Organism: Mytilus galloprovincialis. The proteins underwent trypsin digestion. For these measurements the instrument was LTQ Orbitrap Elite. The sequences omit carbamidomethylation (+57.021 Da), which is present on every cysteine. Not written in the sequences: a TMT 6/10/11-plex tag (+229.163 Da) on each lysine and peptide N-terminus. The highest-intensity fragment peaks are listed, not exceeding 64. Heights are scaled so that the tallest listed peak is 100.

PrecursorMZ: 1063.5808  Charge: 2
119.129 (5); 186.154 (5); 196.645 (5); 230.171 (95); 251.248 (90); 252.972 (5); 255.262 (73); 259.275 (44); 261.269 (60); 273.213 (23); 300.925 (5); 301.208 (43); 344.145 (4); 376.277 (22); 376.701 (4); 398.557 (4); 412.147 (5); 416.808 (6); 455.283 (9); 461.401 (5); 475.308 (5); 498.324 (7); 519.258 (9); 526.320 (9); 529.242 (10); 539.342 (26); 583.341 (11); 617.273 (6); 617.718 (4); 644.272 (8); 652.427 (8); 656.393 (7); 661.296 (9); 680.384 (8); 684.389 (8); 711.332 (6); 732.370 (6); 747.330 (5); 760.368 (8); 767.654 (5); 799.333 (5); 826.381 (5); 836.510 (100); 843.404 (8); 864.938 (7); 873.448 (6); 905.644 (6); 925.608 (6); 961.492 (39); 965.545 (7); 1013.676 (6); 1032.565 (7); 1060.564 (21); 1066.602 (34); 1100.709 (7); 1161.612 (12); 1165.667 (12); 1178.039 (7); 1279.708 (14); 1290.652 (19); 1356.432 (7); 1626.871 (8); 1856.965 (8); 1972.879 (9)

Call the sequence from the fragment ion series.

The precursor m/z of 1063.5808 at charge 2+ translates to a neutral mass of 2125.147 Da.

y ions: C-terminus first, starting mass water plus a proton (19.018):
y1 376.277: +357.259 = K(+229.16)
y2 539.342: +163.065 = Y
y3 652.427: +113.085 = L/I
y5 836.510: +184.083 = a gap (could be P + S, in either order)
y6 965.545: +129.035 = E
y7 1066.602: +101.057 = T
y8 1165.667: +99.065 = V
y9 1279.708: +114.041 = N
Gap between the last y ion and the whole peptide (MH+): 846.45 = a gap, left open

b-ion series, N-terminus onward, starting at 1.007 (a proton):
b1 301.208: +300.201 = A with the terminal +229.16
b3 455.283: +154.075 = a gap (could be G + P, in either order)
b4 526.320: +71.037 = A
b5 583.341: +57.021 = G
b6 684.389: +101.048 = T
b8 961.492: +277.103 = a gap (could be N + Y, in either order)
b9 1060.564: +99.072 = V
b10 1161.612: +101.048 = T
b11 1290.652: +129.040 = E

Given the precursor mass, the b ion at 684.389 and the y ion at 1279.708 break bonds that are 163.06 apart: Y

From these steps alone: A{154.075}AGTYNVTE{184.083}LYK. L stands for leucine or isoleucine, which have the same mass.

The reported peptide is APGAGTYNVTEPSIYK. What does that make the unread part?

154.075 = PG (calculated 154.074)
184.083 = PS (calculated 184.085)
Whole peptide: calculated 2125.146 Da, measured 2125.147.

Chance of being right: 99%
Interpreted peaks:
mz,ion
230.17,whole tag
273.21,a_1
301.21,b_1
376.28,y_1
455.28,b_3
498.32,a_4
526.32,b_4
539.34,y_2
583.34,b_5
652.43,y_3
656.39,a_6
684.39,b_6
836.51,y_5
961.49,b_8
965.55,y_6
1032.57,a_9
1060.56,b_9
1066.60,y_7
1161.61,b_10
1165.67,y_8
1279.71,y_9
1290.65,b_11